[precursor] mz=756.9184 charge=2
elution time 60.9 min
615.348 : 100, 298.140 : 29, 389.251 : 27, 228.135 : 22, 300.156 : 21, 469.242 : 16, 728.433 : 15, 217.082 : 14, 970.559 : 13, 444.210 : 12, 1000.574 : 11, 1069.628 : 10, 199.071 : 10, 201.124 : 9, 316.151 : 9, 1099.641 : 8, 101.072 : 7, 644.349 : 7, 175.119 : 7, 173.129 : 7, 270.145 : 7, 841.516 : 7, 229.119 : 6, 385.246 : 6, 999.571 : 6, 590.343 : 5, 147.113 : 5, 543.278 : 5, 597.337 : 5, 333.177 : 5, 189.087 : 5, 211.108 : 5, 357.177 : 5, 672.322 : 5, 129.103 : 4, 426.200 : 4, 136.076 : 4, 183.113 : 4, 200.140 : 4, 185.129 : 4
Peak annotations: y1 +K 147.113 | y2 +K(+114.04) 389.251 | y4 +PE 615.348 | y5 +I 728.433 | y6 +L 841.516 | y7 +E 970.559 | y8 +V 1069.628 | b2 +DT 217.082 | b3 +V 316.151 | b4 +Q 444.210 | b5 +V 543.278 | b6 +E 672.322 | y1-H2O 129.103 | y4-H2O 597.337 | y9-H2O++ 590.343 | b2-H2O 199.071 | b3-H2O 298.140 | b4-H2O 426.200 | a2 189.087 | internal TV-CO 173.129 | internal TV-H2O 183.113 | internal VQ-CO 200.140 | internal TV 201.124 | internal VE-H2O 211.108 | internal VQ 228.135 | internal VE 229.119 | internal QVE 357.177 | internal PEK(+114.04) 469.242 | Imm-Q 101.072
Match: DTVQVELIPEK(+114.04)K
Confidence: 99%
Elemental formula: C66H113N17O23 | Error: +1.8 ppm | Matched intensity: 81% | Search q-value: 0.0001 | Source protein: Sorting nexin-8 (SNX8, Q9Y5X2)

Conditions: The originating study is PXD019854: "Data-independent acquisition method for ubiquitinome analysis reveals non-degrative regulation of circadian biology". This sample is of Homo sapiens origin. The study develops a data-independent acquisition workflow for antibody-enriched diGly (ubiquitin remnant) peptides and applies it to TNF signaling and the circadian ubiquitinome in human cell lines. Sample details: strain: U2OS; material: cells; treatment: MG132 (proteasome inhibitor); dose: 10 µM; time: 4 h; medium: DMEM with 10% fetal bovine serum; extract: diGly (K-ε-GG) antibody enrichment; fraction: pool P2. The digest was prepared with trypsin. Acquisition details: instrument Q Exactive, fragmentation HCD.